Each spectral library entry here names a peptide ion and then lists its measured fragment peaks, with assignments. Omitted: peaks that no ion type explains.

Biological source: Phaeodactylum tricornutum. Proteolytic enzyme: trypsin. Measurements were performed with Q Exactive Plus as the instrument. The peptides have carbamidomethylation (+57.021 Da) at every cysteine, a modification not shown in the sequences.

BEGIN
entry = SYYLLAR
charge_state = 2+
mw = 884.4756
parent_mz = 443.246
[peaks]
86.10: 0.330 L/I immonium
112.09: 0.019 R-NH3 immonium
136.07: 0.641 Y immonium
157.13: 0.020 int. LA-CO
158.09: 0.039 y1-NH3
175.12: 0.228 y1
185.13: 0.024 int. LA
199.18: 0.047 int. LL-CO
223.11: 1.000 a2
227.17: 0.038 int. LL
229.13: 0.062 y2-NH3
246.15: 0.064 y2
249.16: 0.095 int. YL-CO
251.10: 0.121 b2
277.15: 0.091 int. YL
342.21: 0.050 y3-NH3
359.24: 0.169 y3
390.24: 0.021 int. YLL
414.16: 0.014 b3
455.30: 0.011 y4-NH3
472.32: 0.224 y4
618.36: 0.021 y5-NH3
635.38: 0.444 y5
END
Confidence: 99%

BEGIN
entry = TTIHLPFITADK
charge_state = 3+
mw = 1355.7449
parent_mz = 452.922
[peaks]
110.07: 0.264 H immonium
120.08: 1.000 F immonium
129.10: 0.134 y1-H2O
130.09: 0.212 y1-NH3
145.10: 0.046 int. TA-CO
147.11: 0.162 y1
173.09: 0.043 int. TA
175.11: 0.062 a2
187.14: 0.052 int. TI-CO
203.10: 0.038 b2
215.14: 0.035 int. TI
217.13: 0.081 int. PF-CO
223.15: 0.095 int. IH-CO
244.13: 0.060 y2-H2O
245.13: 0.077 int. PF
251.15: 0.221 int. IH
262.14: 0.226 y2
333.18: 0.143 y3
334.18: 0.026 int. TIH-H2O
352.20: 0.081 int. TIH
358.21: 0.038 int. LPF
364.23: 0.077 int. IHL
401.20: 0.023 int. ITAD
416.21: 0.025 y4-H2O
434.22: 0.336 y4
465.28: 0.026 int. TIHL
538.33: 0.045 a5
547.31: 0.122 y5
566.33: 0.150 b5
694.37: 0.059 y6
791.42: 0.152 y7
810.45: 0.042 b7
904.51: 0.042 y8
END
Confidence: 99%

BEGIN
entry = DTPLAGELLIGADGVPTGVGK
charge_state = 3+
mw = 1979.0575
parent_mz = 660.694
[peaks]
147.11: 0.092 y1
171.11: 0.084 int. IG
183.15: 0.141 int. PL-CO
185.13: 0.052 int. LA
187.11: 0.053 y2-NH3
189.09: 0.213 a2
197.13: 0.052 int. VP
199.11: 0.057 int. TP
204.13: 0.157 y2
211.14: 0.108 int. PL
217.08: 0.105 b2
240.13: 0.156 int. TGV-H2O
242.15: 0.062 int. LAG
244.09: 0.062 int. GAD
258.14: 0.068 int. TGV
279.66: 0.085 y6++
282.18: 0.099 int. PLA
296.12: 0.070 b3-H2O
300.15: 0.074 int. GEL
301.11: 0.054 int. GADG
339.20: 0.053 int. PLAG
355.20: 0.116 int. GVPT
360.22: 0.119 y4
371.19: 0.061 int. LAGE
461.27: 0.056 y5
468.24: 0.139 int. PLAGE
540.31: 0.087 y6-H2O
558.32: 1.000 y6
581.33: 0.202 int. PLAGEL
684.31: 0.067 b7
714.41: 0.199 y8
779.39: 0.077 b8-H2O
797.40: 0.093 b8
829.43: 0.166 y9
900.47: 0.065 y10
957.50: 0.288 y11
1070.58: 0.066 y12
END
Confidence: 99%

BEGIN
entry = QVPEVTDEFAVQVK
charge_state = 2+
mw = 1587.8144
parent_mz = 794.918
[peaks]
120.08: 0.291 F immonium
129.10: 0.455 y1-H2O
130.09: 0.154 y1-NH3
147.11: 0.247 y1
200.14: 1.000 a2
210.12: 0.187 b2-H2O
228.13: 0.320 b2
246.18: 0.091 y2
299.17: 0.068 int. AVQ
326.17: 0.264 int. VPE
356.23: 0.067 y3-H2O
357.21: 0.116 y3-NH3
427.22: 0.062 int. PEVT
473.31: 0.116 y4
542.24: 0.097 int. PEVTD
544.34: 0.109 y5
559.30: 0.066 y10-H2O++
671.29: 0.067 int. PEVTDE
681.35: 0.161 y12++
691.41: 0.117 y6
820.45: 0.122 y7
935.48: 0.148 y8
1036.53: 0.292 y9
1135.60: 0.221 y10
1264.63: 0.097 y11
1361.69: 0.426 y12
END
Confidence: 99%

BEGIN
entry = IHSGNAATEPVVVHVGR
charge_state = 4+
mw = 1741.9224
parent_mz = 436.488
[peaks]
158.09: 0.238 y1-NH3
175.12: 0.929 y1
232.14: 0.242 y2
234.64: 0.361 y4++
251.15: 0.524 b2
296.20: 0.259 int. PVV
330.14: 0.100 int. SGNA
331.21: 0.368 y3
333.71: 0.251 y6++
336.20: 0.179 int. VVH
431.76: 0.459 y8++
468.27: 0.691 y4
487.28: 0.091 y9-H2O++
509.24: 0.303 b5
552.29: 0.087 a6
567.34: 0.877 y5
580.28: 0.662 b6
666.40: 1.000 y6
765.47: 0.265 y7
862.52: 0.385 y8
END
Confidence: 99%